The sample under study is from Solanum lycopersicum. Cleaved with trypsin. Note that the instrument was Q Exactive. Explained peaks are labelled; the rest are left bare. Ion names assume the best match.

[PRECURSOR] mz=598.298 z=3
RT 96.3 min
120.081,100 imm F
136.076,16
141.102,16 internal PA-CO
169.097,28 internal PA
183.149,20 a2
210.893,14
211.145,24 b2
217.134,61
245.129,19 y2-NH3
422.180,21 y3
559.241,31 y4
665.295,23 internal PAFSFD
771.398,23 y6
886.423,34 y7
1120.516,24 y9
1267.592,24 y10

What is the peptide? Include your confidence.
LPFPAFSFDLVHC(+57.02)SR 99%

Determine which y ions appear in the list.
y3, y4, y6, y7, y9 and y10.